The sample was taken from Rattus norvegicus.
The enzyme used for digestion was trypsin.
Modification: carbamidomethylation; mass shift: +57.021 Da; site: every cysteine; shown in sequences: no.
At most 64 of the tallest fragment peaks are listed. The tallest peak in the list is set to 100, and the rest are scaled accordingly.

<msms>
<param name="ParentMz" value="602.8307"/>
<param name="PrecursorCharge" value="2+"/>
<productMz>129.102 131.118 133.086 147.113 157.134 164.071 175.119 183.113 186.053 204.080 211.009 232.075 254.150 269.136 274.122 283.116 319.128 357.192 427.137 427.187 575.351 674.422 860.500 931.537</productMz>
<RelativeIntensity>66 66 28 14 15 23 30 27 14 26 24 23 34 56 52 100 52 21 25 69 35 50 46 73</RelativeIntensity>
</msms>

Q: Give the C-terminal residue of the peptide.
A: R = arginine.

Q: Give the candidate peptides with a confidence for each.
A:
1. ICAWVVVTTR (high)

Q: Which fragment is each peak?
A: y1 (175.119) | y5 (575.351) | y6 (674.422) | y7 (860.500) | y8 (931.537) | b2 (274.122) | internal AWV (357.192)

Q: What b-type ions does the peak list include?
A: b2.

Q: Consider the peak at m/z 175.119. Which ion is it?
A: The ion at m/z 175.119 is y1, corresponding to the last residue (R), charge 1+.